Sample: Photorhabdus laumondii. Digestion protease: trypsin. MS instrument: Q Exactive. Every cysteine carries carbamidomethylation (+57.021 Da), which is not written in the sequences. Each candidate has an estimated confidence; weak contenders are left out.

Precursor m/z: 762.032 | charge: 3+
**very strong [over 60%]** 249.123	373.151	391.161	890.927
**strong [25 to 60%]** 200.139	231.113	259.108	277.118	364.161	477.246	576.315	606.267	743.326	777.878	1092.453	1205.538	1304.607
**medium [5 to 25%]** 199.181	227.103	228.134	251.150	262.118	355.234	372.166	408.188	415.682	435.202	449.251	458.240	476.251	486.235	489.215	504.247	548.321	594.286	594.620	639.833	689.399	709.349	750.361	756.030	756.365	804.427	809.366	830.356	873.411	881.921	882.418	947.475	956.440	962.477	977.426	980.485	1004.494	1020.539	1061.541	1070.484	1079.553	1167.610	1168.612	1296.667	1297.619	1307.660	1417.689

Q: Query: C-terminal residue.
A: Lysine [K].

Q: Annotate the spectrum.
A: {"435.202": "y3", "606.267": "y5", "743.326": "y6", "372.166": "y6(2+)", "830.356": "y7", "415.682": "y7(2+)", "977.426": "y8", "489.215": "y8(2+)", "1092.453": "y9", "1205.538": "y10", "1304.607": "y11", "1417.689": "y12", "709.349": "y12(2+)", "777.878": "y13(2+)", "890.927": "y15(2+)", "947.475": "y16(2+)", "1004.494": "y17(2+)", "277.118": "b2", "391.161": "b3", "504.247": "b4", "980.485": "b8", "1079.553": "b9", "1307.660": "b11", "881.921": "y15-H2O(2+)", "882.418": "y15-NH3(2+)", "259.108": "b2-H2O", "373.151": "b3-H2O", "486.235": "b4-H2O", "962.477": "b8-H2O", "1061.541": "b9-H2O", "249.123": "a2", "476.251": "a4", "756.030": "precursor-H2O(3+)", "200.139": "internal NL-CO", "227.103": "internal PE", "228.134": "internal NL", "251.150": "internal HL", "262.118": "internal FN", "364.161": "internal PEH", "477.246": "internal LPEH", "576.315": "internal PEHLV", "689.399": "internal PEHLVI", "756.365": "precursor-H2O(3+)+i"}

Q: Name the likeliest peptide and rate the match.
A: EFNLPEHLVIDFSHGNCQK [firm]